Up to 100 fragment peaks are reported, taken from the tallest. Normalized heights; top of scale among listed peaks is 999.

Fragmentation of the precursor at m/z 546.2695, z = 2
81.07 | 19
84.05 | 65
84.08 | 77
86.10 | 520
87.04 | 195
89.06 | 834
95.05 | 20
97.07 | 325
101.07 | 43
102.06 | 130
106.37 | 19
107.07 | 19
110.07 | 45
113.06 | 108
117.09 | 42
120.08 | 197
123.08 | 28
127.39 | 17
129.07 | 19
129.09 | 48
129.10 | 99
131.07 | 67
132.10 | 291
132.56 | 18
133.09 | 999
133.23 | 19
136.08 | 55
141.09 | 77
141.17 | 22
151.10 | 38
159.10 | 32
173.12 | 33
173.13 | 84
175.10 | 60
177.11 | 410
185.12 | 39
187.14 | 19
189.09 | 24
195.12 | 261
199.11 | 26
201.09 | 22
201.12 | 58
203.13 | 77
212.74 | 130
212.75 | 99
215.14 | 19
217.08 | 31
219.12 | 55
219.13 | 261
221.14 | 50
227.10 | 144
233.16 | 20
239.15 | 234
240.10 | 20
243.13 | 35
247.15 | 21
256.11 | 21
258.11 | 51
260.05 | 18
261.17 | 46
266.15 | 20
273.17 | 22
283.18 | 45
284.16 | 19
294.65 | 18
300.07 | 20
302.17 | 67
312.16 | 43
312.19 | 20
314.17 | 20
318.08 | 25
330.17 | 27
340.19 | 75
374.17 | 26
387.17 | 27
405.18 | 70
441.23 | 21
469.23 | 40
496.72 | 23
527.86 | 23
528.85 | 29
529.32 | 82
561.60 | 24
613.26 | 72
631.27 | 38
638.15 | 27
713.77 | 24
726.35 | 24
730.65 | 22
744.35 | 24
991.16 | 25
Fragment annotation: 132.10: y1 +L, 219.13: y2 +S, 258.11: b2 +QE, 405.18: b3 +F, 631.27: b5 +PE, 744.35: b6 +I, 201.12: y2-H2O, 330.17: y3-H2O, 240.10: b2-H2O, 387.17: b3-H2O, 613.26: b5-H2O, 726.35: b6-H2O, 101.07: a1, 340.19: int. PEI, 374.17: int. EFP, 469.23: int. PEIE, 84.05: immonium E-H2O, 86.10: immonium L/I, 102.06: immonium E, 120.08: immonium F
Assignment: QEFPEIESL, 99%
Modified residues: none
Molecular formula: C49H74N10O18
Share of listed intensity explained: 26%
Backbone bonds with an ion: 6 of 8
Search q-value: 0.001
Protein's organism: Homo sapiens

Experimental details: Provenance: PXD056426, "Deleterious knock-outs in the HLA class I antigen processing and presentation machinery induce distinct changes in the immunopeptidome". The sample was taken from Homo sapiens. Recorded for this sample: strain: HAP1; material: cultured cells; extract: HLA class I immunopeptides (W6/32 immunoprecipitation). Peptides analyzed as is, no protease digest. Recorded with HCD fragmentation (instrument: Q Exactive HF).